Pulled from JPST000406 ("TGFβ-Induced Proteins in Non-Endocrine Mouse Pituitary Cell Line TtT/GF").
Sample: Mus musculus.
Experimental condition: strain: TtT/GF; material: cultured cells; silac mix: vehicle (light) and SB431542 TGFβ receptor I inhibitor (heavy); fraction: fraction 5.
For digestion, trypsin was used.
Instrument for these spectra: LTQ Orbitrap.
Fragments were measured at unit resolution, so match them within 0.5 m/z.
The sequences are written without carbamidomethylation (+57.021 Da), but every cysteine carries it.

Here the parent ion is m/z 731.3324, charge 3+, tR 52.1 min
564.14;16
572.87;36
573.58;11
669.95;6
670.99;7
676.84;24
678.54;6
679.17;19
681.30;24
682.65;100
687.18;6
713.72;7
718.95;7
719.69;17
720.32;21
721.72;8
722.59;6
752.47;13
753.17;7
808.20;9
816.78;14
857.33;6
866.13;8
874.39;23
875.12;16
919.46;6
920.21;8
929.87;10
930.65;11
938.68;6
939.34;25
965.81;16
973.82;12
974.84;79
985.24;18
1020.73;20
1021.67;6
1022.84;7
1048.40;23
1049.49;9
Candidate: FPAEDEFPDLSSHNNHMAK(+6)
Confidence: 0.99
Modifications: a heavy SILAC label on K19
Molecular formula: C89[13C]6H136N26O32S
Monoisotopic mass: 2190.9736 Da
Precursor mass error: +0.8 ppm
Explained intensity: 63%
Backbone bonds with an ion: 13 of 18
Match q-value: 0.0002
Protein: Creatine kinase B-type (Ckb, Q04447)
Protein's organism: Mus musculus
Observed mass: 2190.975 Da
Residues the ladder does not order: P8-D9, L10-S12, N14-H16
Peak labels: y10^2 (572.87), y12-H2O^2 (669.95), y12^2 (679.17), y18^3 (682.65), y6 (720.32), y13^2 (752.47), y14^2 (816.78), y7 (857.33), y15^2 (874.39), b16^2 (919.46), y16^2 (939.34), y17^2 (974.84), b17^2 (985.24), b18^2 (1020.73), y18^2 (1022.84), b9 (1048.40), b9 isotope (1049.49)